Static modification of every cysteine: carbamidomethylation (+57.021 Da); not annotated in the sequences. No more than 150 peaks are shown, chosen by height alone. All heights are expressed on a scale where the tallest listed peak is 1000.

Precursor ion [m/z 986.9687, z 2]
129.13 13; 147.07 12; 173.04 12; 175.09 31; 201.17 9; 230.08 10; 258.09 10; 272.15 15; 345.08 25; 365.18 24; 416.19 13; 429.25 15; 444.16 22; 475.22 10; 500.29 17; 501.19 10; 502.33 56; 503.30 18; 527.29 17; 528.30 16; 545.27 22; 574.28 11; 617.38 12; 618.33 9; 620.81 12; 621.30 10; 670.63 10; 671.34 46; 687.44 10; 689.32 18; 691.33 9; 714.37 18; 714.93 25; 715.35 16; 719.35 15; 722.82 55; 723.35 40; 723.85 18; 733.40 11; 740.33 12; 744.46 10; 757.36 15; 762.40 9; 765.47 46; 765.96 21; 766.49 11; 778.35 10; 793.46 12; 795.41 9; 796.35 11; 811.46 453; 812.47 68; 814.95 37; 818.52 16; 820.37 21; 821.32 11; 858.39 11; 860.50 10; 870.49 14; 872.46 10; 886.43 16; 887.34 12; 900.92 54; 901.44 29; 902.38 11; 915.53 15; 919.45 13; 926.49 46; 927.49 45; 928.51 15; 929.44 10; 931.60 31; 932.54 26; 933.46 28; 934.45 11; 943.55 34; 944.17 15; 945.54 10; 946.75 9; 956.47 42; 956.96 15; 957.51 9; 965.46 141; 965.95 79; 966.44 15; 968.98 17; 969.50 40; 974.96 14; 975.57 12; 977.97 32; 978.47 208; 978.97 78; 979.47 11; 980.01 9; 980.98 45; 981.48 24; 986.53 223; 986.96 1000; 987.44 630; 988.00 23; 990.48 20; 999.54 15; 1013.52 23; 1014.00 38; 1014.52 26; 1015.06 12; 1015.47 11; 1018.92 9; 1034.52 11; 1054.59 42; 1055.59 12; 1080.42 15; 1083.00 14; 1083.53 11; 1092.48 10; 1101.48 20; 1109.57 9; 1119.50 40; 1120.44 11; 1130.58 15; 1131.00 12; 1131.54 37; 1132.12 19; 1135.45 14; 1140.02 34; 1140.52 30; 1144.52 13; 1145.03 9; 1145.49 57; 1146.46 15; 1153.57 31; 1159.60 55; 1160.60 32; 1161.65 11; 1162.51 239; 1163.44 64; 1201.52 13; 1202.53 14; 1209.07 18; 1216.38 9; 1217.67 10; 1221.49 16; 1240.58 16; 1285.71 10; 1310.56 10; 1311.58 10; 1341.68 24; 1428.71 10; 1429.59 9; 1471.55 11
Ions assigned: 175.09: y1; 502.33: y4; 617.38: y5; 714.37: y6; 811.46: y7; 926.49: y8; 1054.59: y9; 1153.57: y10; 1341.68: y12; 1428.71: y13; 765.47: y14++; 814.95: y15++; 900.92: y17++; 173.04: b1; 230.08: b2; 345.08: b3; 444.16: b4; 545.27: b5; 689.32: b7; 820.37: b8; 919.45: b9; 1162.51: b11; 272.15: y2-H2O; 793.46: y7-H2O; 527.29: b5-H2O; 901.44: b9-H2O; 1144.52: b11-H2O; 1145.49: b11-NH3; 416.19: a4; 503.30: y4 13C; 812.47: y7 13C; 821.32: b8 13C; 902.38: b9-H2O 13C; 1055.59: y9 13C; 1146.46: b11-NH3 13C; 1163.44: b11 13C; 1429.59: y13 13C
Suggested sequence: [Carbamyl]-EGDVTSGMVKDPPDVLDR (90%)
Monoisotopic mass: 1971.9208 Da; Taxon: Homo sapiens; Residues the ladder does not order: V15-D17

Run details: The sample was sourced from Homo sapiens. The protease here was trypsin. MS2 spectra: HCD, acquired on Orbitrap Fusion Lumos. The fragment scans are low resolution (about ±0.5 m/z).